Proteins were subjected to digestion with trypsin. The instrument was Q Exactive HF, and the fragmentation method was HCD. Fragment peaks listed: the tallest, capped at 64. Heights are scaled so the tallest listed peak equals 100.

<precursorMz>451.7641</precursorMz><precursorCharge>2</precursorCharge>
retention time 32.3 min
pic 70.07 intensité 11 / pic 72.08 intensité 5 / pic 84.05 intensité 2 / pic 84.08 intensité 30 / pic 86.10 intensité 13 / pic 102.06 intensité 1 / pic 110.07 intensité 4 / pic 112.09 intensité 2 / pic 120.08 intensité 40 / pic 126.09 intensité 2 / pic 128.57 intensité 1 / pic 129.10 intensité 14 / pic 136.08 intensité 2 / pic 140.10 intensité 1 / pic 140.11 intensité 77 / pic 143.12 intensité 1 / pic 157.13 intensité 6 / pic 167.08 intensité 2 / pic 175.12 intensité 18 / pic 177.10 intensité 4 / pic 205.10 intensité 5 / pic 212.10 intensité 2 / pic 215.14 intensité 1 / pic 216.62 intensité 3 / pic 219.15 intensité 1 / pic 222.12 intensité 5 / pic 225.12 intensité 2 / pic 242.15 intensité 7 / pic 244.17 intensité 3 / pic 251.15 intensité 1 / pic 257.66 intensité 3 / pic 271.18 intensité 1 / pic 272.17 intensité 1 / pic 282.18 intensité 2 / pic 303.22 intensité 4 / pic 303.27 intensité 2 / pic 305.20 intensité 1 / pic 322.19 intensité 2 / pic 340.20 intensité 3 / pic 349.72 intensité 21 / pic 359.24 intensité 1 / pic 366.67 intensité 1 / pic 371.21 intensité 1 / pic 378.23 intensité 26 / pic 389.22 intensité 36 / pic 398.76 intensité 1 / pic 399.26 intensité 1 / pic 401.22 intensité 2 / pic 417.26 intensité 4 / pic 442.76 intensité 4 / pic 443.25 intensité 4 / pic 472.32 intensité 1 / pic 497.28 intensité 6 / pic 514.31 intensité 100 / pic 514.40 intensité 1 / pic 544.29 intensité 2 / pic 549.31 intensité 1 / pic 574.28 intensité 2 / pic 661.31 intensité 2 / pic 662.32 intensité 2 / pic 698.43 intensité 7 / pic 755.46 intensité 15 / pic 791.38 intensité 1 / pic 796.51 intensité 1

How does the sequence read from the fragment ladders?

Since the precursor at m/z 451.7641 has charge 2+, its neutral mass is 901.514 Da.

y-ion series, C-terminus onward, starting at 19.018 (water plus a proton):
y1 175.12: +156.10 = R
y2 303.22: +128.10 = K
y3 417.26: +114.04 = N
y4 514.31: +97.05 = P
y? 698.43: +184.12 = possibly A + L/I
y? 755.46: +57.03 = G
Beyond the last y ion, up to the whole peptide (MH+): 147.06 = F

Beginning at a proton (1.007), read the b ions from the N-terminus:
b2 205.10: +204.09 = possibly F + G
b? 389.22: +184.12 = possibly A + L/I

Reading, N- to C-terminus: FG[gap 184.12]PNKR (unresolved stretches are given as masses).

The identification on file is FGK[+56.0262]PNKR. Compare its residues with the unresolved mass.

K[+56.0262] weighs 184.121, for the gap of 184.12.
Whole peptide: calculated 901.513 Da, measured 901.514.

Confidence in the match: probable
Annotation: 175.12 [y1] | 303.22 [y2] | 417.26 [y3] | 514.31 [y4] | 257.66 [y4(2+)] | 698.43 [y5] | 349.72 [y5(2+)] | 755.46 [y6] | 378.23 [y6(2+)] | 205.10 [b2] | 389.22 [b3] | 497.28 [y4-NH3] | 371.21 [b3-H2O] | 177.10 [a2] | 442.76 [precursor-H2O(2+)] | 443.25 [precursor-NH3(2+)] | 212.10 [int. PN] | 242.15 [int. GK[+56.0262]] | 282.18 [int. K[+56.0262]P] | 340.20 [int. PNK] | 70.07 [immonium P] | 84.08 [immonium K-NH3] | 112.09 [immonium R-NH3] | 120.08 [immonium F]